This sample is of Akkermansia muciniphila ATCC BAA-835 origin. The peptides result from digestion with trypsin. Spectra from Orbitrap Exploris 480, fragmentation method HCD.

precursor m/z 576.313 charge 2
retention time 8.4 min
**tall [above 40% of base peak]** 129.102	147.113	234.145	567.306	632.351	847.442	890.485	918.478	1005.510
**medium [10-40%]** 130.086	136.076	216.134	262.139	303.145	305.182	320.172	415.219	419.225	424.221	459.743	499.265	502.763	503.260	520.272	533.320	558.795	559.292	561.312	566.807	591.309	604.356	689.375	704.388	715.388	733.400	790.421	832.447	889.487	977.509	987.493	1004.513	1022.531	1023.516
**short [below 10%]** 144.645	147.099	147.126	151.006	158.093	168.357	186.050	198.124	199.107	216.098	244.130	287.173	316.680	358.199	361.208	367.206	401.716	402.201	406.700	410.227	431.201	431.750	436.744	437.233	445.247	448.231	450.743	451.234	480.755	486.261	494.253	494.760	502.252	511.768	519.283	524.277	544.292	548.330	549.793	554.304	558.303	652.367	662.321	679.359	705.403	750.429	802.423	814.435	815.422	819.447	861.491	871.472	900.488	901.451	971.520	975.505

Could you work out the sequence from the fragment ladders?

The precursor at m/z 576.313 with charge 2+ has a neutral mass of 1150.611 Da.

Beginning at water plus a proton (19.018), read the y ions from the C-terminus:
y1 147.113: +128.095 = K
y2 234.145: +87.032 = S
y3 305.182: +71.037 = A
y4 419.225: +114.043 = N
y5 520.272: +101.047 = T
y6 591.309: +71.037 = A
y7 704.388: +113.079 = L/I
y8 832.447: +128.059 = Q
Last y ion to MH+: 319.17 = maybe R + Y; order not shown

b series from the N-terminal end, starting value H+ (1.007):
b2 320.172: +319.165 = maybe R + Y; order not shown
b3 448.231: +128.059 = Q
b4 561.312: +113.081 = L/I
b5 632.351: +71.039 = A
b6 733.400: +101.049 = T
b7 847.442: +114.042 = N
b8 918.478: +71.036 = A
b9 1005.510: +87.032 = S
What remains between the final b ion and the whole peptide (MH+, less water)? 128.10 = K

The steps fix {319.165}QLATNASK, where a mass stands for residues that they leave open. Read L as L or I.

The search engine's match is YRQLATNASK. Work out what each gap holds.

319.165: YR, 319.164 by calculation
The peptide's calculated mass is 1150.609 Da.

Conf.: 0.99
Fragment annotation: y2 234.145 | b7 847.442 | b8 918.478 | prec-H2O++ 567.306 | b9 1005.510 | y1-H2O 129.102 | a8 890.485 | y1 147.113 | b5 632.351 | y1-NH3 130.086 | b6 733.400 | a9 977.509 | b8++ 459.743 | b4 561.312 | y2-H2O 216.134 | y3 305.182 | b2-NH3 303.145 | y5 520.272 | b9-H2O 987.493 | b9++ 503.260 | b6-H2O 715.388 | b7++ 424.221 | y6 591.309 | y8 832.447 | b7-H2O++ 415.219 | b2 320.172 | y4 419.225 | Imm-Y 136.076 | y7 704.388 | a5 604.356 | a4 533.320 | b3 448.231 | b9-H2O++ 494.253 | a7 819.447 | b8-NH3++ 451.234 | a6 705.403 | b8-NH3 901.451 | y4-NH3 402.201 | y8-NH3 815.422 | b6++ 367.206 | TN internal 216.098 | y9-NH3 971.520 | b3-NH3 431.201 | b4-NH3 544.292 | y3-H2O 287.173 | b5++ 316.680 | y8-H2O 814.435 | b6-H2O++ 358.199
Likely co-fragmented peptide: AGRVDYKVDK [z=2] - y2 262.139 | y3 361.208 | b5 499.265 | y5 652.367 | b6 662.321 | b7 790.421 | b8 889.487 | b9 1004.513